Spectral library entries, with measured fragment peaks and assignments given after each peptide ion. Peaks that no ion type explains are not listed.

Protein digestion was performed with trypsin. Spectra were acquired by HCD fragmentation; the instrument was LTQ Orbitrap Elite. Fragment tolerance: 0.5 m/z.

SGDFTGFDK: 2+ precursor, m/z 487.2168
567.3|100 "y5"
260.1|81 "b3"
145.1|79 "b2"
714.4|73 "y6"
466.3|64 "y4"
829.4|61 "y7"
120.1|59 "imm. F"
117.0|50 "a2"
886.4|39 "y8"
262.1|39 "y2"
830.4|30 "y7 isotope"
147.1|28 "y1"
568.3|27 "y5 isotope"
715.4|27 "y6 isotope"
129.1|26 "y1-H2O"
467.3|19 "y4 isotope"
409.2|19 "y3"
887.4|18 "y8 isotope"
478.3|16 "precursor-H2O++"
406.3|14 "y7-H2O++"
244.2|12 "y2-H2O"
490.2|11 "b5-H2O"
Confidence: very high

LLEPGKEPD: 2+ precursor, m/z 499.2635
199.1|100 "a2"
227.2|84 "b2"
642.3|77 "y6"
643.3|28 "y6 isotope"
321.8|26 "y6++"
231.2|23 "y2"
771.3|19 "y7"
356.2|16 "b3"
545.3|12 "y5"
360.2|11 "y3"
209.1|9 "b2-H2O"
Confidence: very high